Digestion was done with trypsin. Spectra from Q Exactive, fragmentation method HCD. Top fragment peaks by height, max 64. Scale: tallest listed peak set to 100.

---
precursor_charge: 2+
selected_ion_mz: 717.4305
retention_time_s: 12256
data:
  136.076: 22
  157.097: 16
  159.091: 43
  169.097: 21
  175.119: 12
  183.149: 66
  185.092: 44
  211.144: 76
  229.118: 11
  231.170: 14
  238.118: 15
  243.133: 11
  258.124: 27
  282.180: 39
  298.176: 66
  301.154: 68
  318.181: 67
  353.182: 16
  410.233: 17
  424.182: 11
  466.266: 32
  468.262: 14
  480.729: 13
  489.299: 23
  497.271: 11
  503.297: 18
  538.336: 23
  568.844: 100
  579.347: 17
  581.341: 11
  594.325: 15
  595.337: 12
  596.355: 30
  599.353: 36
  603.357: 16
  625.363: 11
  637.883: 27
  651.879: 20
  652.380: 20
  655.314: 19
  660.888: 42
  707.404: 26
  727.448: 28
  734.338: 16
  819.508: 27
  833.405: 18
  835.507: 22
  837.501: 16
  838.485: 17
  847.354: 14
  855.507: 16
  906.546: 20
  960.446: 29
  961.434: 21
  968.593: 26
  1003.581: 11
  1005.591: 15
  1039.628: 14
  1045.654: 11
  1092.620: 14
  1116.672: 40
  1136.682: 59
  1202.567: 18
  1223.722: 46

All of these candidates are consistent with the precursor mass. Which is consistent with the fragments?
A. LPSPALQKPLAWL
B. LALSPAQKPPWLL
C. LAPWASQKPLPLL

A, sequence LPSPALQKPLAWL.

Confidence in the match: very strong, 99%
Assigned peaks: {"318.181": "y(2)+ +WL", "599.353": "y(5)+ +PLA", "727.448": "y(6)+ +K", "855.507": "y(7)+ +Q", "968.593": "y(8)+ +L", "1039.628": "y(9)+ +A", "1136.682": "y(10)+ +P", "568.844": "y(10)++", "1223.722": "y(11)+ +S", "660.888": "y(12)++ +P", "211.144": "b(2)+ +LP", "298.176": "b(3)+ +S", "466.266": "b(5)+ +PA", "579.347": "b(6)+ +L", "707.404": "b(7)+ +Q", "835.507": "b(8)+ +K", "1116.672": "b(11)+ +PLA", "651.879": "b(12)++ +W", "838.485": "y(7)-NH3+", "603.357": "y(11)-H2O++", "652.380": "y(12)-NH3++", "183.149": "a(2)+", "157.097": "PS-CO internal", "169.097": "PA internal", "185.092": "PS internal", "258.124": "AW internal", "282.180": "PAL internal", "353.182": "PSPA internal", "468.262": "PLAW internal", "538.336": "PALQK internal", "594.325": "PSPALQ internal", "159.091": "immonium W"}